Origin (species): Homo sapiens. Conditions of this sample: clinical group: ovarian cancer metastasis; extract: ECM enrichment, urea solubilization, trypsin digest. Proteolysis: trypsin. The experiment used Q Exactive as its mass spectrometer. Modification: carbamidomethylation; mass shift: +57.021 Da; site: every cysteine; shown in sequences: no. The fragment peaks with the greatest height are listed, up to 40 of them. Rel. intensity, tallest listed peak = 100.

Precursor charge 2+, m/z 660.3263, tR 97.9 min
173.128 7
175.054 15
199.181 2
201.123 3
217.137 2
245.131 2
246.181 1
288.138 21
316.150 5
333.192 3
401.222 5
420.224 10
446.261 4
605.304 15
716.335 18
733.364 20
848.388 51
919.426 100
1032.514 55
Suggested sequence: (carb)-MLLADQGQSWK
Est. probability: 90%
Lower-ranked matches: n/a
PTMs: carbamylation on the N-terminus | Chemical formula: C57H90N16O18S | Precursor mass error: +3.1 ppm | Cleavages seen: 8 of 10 | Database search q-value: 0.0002 | From protein: Glutathione S-transferase P (GSTP1, P09211) | Position in protein: 20-30 | Protein's organism: Homo sapiens | Residues whose order the peaks leave open: G7-Q8, W10-K11
Matched peaks:
173.128 7 none
175.054 15 b1
199.181 2 none
201.123 3 none
217.137 2 none
245.131 2 none
246.181 1 none
288.138 21 b2
316.150 5 none
333.192 3 y2
401.222 5 b3
420.224 10 y3
446.261 4 none
605.304 15 y5
716.335 18 y6-NH3
733.364 20 y6
848.388 51 y7
919.426 100 y8
1032.514 55 y9